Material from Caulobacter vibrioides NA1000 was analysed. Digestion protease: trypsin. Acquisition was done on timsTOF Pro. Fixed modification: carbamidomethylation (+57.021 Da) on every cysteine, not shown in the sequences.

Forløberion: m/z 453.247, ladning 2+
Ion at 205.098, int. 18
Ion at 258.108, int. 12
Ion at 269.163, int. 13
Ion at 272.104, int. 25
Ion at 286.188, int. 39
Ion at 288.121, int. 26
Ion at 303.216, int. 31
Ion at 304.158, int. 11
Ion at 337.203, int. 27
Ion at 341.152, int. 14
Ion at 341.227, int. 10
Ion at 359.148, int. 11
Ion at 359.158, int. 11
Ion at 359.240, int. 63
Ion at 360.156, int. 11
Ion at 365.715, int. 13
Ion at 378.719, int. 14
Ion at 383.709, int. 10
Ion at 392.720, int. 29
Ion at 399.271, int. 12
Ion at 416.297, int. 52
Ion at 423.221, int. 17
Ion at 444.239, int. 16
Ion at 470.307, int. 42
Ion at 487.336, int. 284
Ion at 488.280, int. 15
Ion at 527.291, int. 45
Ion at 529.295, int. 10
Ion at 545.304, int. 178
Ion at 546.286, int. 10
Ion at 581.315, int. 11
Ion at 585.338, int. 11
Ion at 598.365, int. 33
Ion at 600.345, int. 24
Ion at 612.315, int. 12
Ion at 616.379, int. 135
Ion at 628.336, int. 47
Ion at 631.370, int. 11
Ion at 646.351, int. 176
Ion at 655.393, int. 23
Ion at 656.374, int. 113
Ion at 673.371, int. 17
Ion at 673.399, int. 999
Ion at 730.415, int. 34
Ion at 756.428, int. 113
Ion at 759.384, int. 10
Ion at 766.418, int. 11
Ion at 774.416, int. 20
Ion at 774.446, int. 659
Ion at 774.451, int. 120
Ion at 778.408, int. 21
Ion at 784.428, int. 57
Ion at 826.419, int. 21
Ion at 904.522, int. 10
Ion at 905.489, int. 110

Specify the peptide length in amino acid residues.
Residues: 8.

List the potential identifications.
MTGEALRK
Reliability: 99%

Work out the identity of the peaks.
y6 (673.399); y7 (774.446); y4 (487.336); y5 (616.379); y6-NH3 (656.374); y7-H2O (756.428); prec (905.489); y3 (416.297); y4-NH3 (470.307); y2-NH3 (286.188); y5-H2O (598.365); y2 (303.216); y6(2+) (337.203); int TGE (288.121); b3-H2O (272.104); y6-H2O (655.393); a2 (205.098); prec-H2O(2+) (444.239); y7-H2O(2+) (378.719); y3-NH3 (399.271); int GEA (258.108); int TGEA (359.158); int ALR (341.227); b7 (759.384)

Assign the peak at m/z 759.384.
The peak at m/z 759.384 belongs to b7, i.e. the first 7 residues (MTGEALR), charge 1+.